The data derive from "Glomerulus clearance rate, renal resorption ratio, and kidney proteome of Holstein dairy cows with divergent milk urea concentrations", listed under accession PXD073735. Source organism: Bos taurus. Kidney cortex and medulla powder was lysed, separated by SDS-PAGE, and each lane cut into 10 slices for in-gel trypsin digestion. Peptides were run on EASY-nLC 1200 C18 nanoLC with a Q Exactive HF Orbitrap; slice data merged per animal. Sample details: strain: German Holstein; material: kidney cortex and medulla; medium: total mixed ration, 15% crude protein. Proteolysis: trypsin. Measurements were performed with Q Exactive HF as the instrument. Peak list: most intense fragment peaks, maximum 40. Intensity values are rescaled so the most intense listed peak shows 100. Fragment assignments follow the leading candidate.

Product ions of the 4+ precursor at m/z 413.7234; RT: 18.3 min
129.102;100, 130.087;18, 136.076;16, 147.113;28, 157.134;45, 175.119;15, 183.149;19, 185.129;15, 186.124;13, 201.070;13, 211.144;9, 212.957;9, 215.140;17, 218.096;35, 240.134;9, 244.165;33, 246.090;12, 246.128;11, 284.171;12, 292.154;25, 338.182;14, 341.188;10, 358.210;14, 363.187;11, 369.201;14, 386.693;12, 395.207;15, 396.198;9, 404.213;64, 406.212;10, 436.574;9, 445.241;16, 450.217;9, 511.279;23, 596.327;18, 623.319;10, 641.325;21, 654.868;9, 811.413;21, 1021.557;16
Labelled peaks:
y_1 +R: 175.119
y_3 +HG: 369.201
y_6 +GGI: 596.327
y_8 +SQ: 811.413
y_8++: 406.212
y_10 +PI: 1021.557
y_10++: 511.279
y_10+++: 341.188
y_13+++ +TGK: 436.574
b_2 +AC[Propionamide]: 246.090
a_2: 218.096
Peptide call: AC[Propionamide]VTGKPISQGGIHGR
Confidence: 85%
Also possible: none of these (confidence 15%)
PTMs: propionamide on C2
Chemical formula: C69H118N24O21S
Calculated monoisotopic mass: 1650.8624 Da
Intensity explained: 23%
Bond coverage: 7 of 15
Termini: one end was not made by the enzyme
Residues the ladder does not order: A1-C2, T4-K6, P7-I8, S9-Q10, G11-I13, H14-G15